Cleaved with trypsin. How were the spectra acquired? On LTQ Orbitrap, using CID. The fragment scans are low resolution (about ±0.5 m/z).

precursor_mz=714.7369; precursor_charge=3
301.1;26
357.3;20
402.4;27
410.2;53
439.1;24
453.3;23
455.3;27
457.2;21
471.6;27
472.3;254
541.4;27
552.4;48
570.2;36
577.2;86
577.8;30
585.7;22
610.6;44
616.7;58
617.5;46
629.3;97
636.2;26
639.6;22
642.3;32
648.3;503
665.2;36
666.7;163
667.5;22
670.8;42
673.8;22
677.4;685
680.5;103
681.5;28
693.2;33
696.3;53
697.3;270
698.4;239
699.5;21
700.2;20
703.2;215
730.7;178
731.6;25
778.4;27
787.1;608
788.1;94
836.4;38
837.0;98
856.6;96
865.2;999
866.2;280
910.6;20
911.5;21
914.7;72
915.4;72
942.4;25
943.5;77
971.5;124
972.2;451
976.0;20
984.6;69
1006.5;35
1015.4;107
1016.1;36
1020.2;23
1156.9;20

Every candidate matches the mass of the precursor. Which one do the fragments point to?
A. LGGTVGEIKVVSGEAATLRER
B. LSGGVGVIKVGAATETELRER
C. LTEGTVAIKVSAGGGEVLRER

Choose B, LSGGVGVIKVGAATETELRER.

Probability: 0.99
Peak annotations: 453.3 (b6-H2O), 570.2 (b7), 577.2 (y16+++), 629.3 (y18+++), 648.3 (y19+++), 666.7 (y12++), 677.4 (y20+++), 730.7 (y13++), 787.1 (y14++), 836.4 (y15++), 865.2 (y16++), 910.6 (b10), 915.4 (y7-NH3), 971.5 (y19++), 984.6 (b20++), 1015.4 (y20++)